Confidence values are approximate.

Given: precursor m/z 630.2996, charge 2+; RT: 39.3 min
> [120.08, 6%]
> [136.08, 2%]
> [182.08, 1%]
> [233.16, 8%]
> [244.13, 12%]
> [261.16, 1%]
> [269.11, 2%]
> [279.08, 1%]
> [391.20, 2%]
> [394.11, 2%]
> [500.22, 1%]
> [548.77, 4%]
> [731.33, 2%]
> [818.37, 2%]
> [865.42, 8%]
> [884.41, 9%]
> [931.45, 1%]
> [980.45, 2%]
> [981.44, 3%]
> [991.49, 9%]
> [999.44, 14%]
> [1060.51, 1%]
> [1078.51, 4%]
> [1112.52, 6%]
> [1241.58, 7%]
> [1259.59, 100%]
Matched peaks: 182.08: y_1, 269.11: y_2, 884.41: y_7, 999.44: y_8, 500.22: y_8^2, 1112.52: y_9, 261.16: b_2, 991.49: b_8, 1078.51: b_9, 981.44: y_8-H2O, 1060.51: b_9-H2O, 233.16: a_2, 1259.59: precursor, 120.08: imm F, 136.08: imm Y
Candidates:
1) FLDSRKEDSY (0.99)
Elemental formula: C55H82N14O20
Theoretical neutral mass: 1258.5830 Da
Bond coverage: 5 of 9
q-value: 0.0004
Protein: ZZ-type zinc finger-containing protein 3 (ZZZ3, Q8IYH5)
Organism: Homo sapiens
Observed mass: 1258.585 Da

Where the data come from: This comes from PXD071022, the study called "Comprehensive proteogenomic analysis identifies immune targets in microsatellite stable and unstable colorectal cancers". Sample organism: Homo sapiens. Keep in mind that nobody digested this sample with a protease before measuring it. MS/MS acquired on Orbitrap Ascend.